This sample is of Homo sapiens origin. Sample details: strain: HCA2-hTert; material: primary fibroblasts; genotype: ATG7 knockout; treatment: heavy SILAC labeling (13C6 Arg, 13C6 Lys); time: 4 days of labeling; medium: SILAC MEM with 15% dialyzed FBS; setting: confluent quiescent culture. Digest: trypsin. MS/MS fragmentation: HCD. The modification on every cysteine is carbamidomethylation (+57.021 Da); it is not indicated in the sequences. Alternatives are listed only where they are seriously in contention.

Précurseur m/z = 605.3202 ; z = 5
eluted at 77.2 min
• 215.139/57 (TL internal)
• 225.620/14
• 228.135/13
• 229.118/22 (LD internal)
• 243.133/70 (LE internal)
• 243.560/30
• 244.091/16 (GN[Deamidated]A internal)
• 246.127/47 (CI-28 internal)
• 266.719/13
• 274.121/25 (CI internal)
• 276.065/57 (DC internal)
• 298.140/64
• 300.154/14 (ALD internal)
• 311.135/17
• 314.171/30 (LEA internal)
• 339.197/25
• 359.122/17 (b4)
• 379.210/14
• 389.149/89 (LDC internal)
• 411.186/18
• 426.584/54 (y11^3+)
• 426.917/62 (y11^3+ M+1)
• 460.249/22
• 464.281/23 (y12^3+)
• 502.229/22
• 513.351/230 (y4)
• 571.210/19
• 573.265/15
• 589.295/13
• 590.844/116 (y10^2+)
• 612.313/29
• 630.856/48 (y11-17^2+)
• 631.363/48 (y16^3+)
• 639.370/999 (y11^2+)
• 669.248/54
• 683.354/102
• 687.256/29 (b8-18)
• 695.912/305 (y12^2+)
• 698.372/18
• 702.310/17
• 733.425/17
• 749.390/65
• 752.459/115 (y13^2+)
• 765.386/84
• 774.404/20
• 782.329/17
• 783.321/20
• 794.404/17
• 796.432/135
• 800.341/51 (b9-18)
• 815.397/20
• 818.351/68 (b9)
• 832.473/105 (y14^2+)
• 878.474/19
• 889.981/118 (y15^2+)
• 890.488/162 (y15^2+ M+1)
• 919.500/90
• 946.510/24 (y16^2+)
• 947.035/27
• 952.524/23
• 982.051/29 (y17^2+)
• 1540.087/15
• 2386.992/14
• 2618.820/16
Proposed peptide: DGN[Deamidated]ASGTTLLEALDCILPPTRPTDKPLR, probability 0.90
Mods: deamidation on N3; Formula: C129H216N36O45S; Calculated mass: 3021.5441 Da; Bonds covered: 11 of 27; Residues whose order the peaks leave open: D1-A4, S5-L9, L10-E11, P19-D24, K25-R28